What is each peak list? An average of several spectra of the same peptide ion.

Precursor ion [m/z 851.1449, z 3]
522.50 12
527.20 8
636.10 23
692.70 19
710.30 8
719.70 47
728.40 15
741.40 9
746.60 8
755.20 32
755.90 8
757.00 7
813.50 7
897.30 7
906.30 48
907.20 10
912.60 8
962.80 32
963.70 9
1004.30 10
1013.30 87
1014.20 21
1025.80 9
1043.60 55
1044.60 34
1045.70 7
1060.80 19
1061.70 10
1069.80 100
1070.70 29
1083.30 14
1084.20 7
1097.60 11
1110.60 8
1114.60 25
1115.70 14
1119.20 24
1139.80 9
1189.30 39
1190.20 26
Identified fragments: 1043.60 [y10], 522.50 [y10++], 1114.60 [y11 +A], 636.10 [y12++ +R], 692.70 [y13++ +L], 728.40 [y14++ +A], 906.30 [y17++ +DQL], 962.80 [y18++ +L], 1013.30 [y19++ +T], 1069.80 [y20++ +L], 1119.20 [y21++ +V], 527.20 [b6], 741.40 [b8 +TL], 1097.60 [b11 +DQL], 719.70 [b14++ +ALR], 755.20 [b15++ +A], 1083.30 [b22++], 1139.80 [b23++ +L], 1189.30 [b24++ +V], 1004.30 [y19-H2O++], 1060.80 [y20-H2O++], 710.30 [b14-H2O++], 1044.60 [y10 M+1], 1115.70 [y11 M+1]
Peptide: AGGEVLTLDQLALRAPTGSNTVLVR - very strong
Mods: none | Calculated monoisotopic mass: 2550.4129 Da | Matched intensity: 79% | Protein match: Large ribosomal subunit protein eL18A (rpl1801, Q10192) | Position in protein: 118-142 | Taxon: Schizosaccharomyces pombe | Order not shown by the fragments: A1-E4, D9-L11, P16-V22

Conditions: Sample: Schizosaccharomyces pombe. Fragmentation used: CID. Low-resolution MS/MS; allow 0.5 m/z on fragment masses.